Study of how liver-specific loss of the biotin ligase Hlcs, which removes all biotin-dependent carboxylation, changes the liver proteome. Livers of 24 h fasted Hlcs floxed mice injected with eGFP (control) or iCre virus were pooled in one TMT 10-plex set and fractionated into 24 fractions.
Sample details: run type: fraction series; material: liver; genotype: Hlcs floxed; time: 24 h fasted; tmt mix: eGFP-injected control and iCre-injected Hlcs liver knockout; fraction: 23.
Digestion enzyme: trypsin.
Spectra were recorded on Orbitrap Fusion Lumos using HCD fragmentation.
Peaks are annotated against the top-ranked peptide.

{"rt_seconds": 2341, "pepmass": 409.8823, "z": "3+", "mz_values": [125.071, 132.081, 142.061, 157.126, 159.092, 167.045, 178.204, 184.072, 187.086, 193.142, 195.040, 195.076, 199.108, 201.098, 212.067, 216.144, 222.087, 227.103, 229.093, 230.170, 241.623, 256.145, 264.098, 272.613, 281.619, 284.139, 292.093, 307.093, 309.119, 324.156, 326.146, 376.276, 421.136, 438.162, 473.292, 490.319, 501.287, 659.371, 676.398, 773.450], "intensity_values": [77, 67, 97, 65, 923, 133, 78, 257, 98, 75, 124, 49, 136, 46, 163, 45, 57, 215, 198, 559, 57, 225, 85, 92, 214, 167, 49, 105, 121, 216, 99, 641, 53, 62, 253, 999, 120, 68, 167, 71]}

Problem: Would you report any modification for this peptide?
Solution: Yes. Mods: a TMT 6/10/11-plex tag on K8.

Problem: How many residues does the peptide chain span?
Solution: Its length is 8 residues.

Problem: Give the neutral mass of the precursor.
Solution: Mass (neutral) 1226.625 Da, computed as (m/z − 1.00728) × 3.

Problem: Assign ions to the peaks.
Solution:
* 159.092 = W immonium
* 199.108 = int. PE-CO
* 201.098 = a(2)
* 212.067 = b(2)-NH3
* 227.103 = int. PE
* 229.093 = b(2)
* 230.170 = cleaved tag
* 256.145 = int. PW-CO
* 284.139 = int. PW
* 309.119 = b(3)-NH3
* 324.156 = int. PEP
* 326.146 = b(3)
* 376.276 = y(1)
* 438.162 = b(4)-NH3
* 473.292 = y(2)-NH3
* 490.319 = y(2)
* 659.371 = y(3)-NH3
* 676.398 = y(3)
* 773.450 = y(4)

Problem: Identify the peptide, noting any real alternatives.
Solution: NNPEPWNK[TMT6plex] - 99%